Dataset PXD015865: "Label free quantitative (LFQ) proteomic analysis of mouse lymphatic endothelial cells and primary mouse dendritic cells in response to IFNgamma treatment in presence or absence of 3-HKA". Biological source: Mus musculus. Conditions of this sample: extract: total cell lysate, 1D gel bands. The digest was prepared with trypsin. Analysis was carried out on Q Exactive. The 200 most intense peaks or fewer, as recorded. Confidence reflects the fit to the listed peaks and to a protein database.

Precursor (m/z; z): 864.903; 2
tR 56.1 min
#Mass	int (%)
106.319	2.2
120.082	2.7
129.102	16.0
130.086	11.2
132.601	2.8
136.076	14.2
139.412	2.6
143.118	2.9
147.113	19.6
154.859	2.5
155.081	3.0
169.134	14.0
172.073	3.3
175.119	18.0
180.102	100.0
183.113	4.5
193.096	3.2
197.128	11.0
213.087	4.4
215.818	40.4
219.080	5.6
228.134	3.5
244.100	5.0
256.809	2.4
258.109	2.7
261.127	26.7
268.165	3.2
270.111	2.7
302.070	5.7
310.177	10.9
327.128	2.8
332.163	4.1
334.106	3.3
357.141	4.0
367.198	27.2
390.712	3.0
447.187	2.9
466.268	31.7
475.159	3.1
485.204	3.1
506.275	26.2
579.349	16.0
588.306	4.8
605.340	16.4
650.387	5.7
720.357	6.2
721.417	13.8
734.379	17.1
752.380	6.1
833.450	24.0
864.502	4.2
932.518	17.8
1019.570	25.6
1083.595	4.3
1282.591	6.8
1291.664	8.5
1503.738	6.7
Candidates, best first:
- LM[Oxidation]ADGTC[Carbamidomethyl]QDAAIVGYK: secure
Elemental formula: C72H117N19O26S2; Explained intensity: 36%; Cleavages seen: 10 of 15; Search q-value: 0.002; Taxon: Mus musculus; Specificity: one end was not made by the enzyme; Order not fixed by the main ion series: L1-M2, G5-D9
Assignments:
466.268 y4
367.198 y3
261.127 b2
147.113 y1
129.102 y1-H2O
579.349 y5
136.076 imm Y
721.417 y7
130.086 y1-NH3
197.128 b2-CH4SO
310.177 y2
1282.591 y12
650.387 y6
332.163 b3
334.106 int M[Oxidation]AD
268.165 b3-CH4SO
475.159 int C[Carbamidomethyl]QDA
447.187 b4
258.109 int DAA